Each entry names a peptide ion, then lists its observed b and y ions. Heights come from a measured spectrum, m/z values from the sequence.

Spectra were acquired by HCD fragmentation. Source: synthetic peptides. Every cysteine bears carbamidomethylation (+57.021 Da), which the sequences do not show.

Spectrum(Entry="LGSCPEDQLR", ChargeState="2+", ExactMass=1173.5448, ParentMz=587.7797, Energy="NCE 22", m_z=[171.11,175.12,258.14,288.20,379.20,416.26,418.18,459.21,502.73,515.23,644.27,660.33,757.38,759.30,887.36,917.41,1000.44,1004.45,1061.47], abundance=[56,34,53,24,72,56,225,261,152,5,16,33,999,26,8,79,11,52,94], label=["b2","y1","b3","y2","y6^2","y3","b4","y7^2","y8^2","b5","b6","y5","y6","b7","b8","y7","b9","y8","y9"])

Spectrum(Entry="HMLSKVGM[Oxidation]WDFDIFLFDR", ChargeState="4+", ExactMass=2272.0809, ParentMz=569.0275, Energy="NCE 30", m_z=[175.12,269.11,275.65,290.15,349.19,382.19,437.21,469.22,543.76,550.30,597.32,601.28,674.81,696.39,697.37,700.33,732.33,788.87,789.36,810.45,862.40,925.48], abundance=[235,277,52,81,69,69,973,33,41,895,16,206,65,16,670,180,999,216,195,57,47,14], label=["y1","b2","y4^2","y2","y5^2","b3","y3","b4","b9^2","y4","b5","b10^2","b11^2","b6","y5","b17^3","b12^2","b13^2","y12^2","y6","b14^2","y7"])

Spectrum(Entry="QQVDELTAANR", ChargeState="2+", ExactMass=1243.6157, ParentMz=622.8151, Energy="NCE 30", m_z=[175.12,257.12,289.16,356.19,360.20,431.24,494.76,532.28,558.79,600.26,645.37,713.35,774.41,889.44,988.51,1116.56], abundance=[101,311,124,72,245,462,14,999,5,13,701,4,509,987,769,24], label=["y1","b2","y2","b3","y3","y4","y9^2","y5","y10^2","b5","y6","b6","y7","y8","y9","y10"])

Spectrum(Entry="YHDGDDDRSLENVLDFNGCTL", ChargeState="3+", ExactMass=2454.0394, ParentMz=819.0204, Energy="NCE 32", m_z=[132.10,233.15,301.13,393.18,416.16,587.74,652.26,703.23,709.28,758.82,815.36,872.87,946.41,1003.43,1031.94,1111.96,1174.48,1303.52,1516.63], abundance=[117,472,680,36,180,83,147,65,786,717,275,999,148,139,158,32,37,30,35], label=["y1","y2","b2","y3","b3","b10^2","b11^2","b6","b12^2","b13^2","b14^2","b15^2","b16^2","b17^2","b18^2","b19^2","b10","b11","b13"])

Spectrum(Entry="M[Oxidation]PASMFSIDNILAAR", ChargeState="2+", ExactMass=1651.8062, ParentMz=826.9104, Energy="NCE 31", m_z=[175.12,245.10,316.13,317.19,403.16,430.28,534.21,657.40,772.43,885.52,972.55,1119.62,1250.66,1337.69], abundance=[483,523,476,108,162,95,89,365,436,271,999,804,380,517], label=["y1","b2","b3","y3","b4","y4","b5","y6","y7","y8","y9","y10","y11","y12"])

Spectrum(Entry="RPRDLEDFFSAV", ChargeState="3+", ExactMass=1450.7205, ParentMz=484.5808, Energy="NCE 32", m_z=[118.09,189.12,263.15,384.21,441.73,515.26,525.29,588.79,632.31,667.83,882.44,1029.51], abundance=[350,142,89,48,999,461,41,295,395,136,18,34], label=["y1","y2","b4^2","b6^2","b7^2","b8^2","b4","b9^2","b10^2","b11^2","b7","b8"])

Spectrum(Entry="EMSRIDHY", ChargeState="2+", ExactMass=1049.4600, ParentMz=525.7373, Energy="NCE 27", m_z=[182.08,261.09,319.14,395.70,434.17,435.20,461.22,504.22,547.25,617.31,703.35,732.33,790.38,869.39,921.42], abundance=[529,54,235,45,61,999,154,27,48,65,26,708,287,352,49], label=["y1","b2","y2","y6^2","y3","b7^2","y7^2","b4","y4","b5","y5","b6","y6","b7","y7"])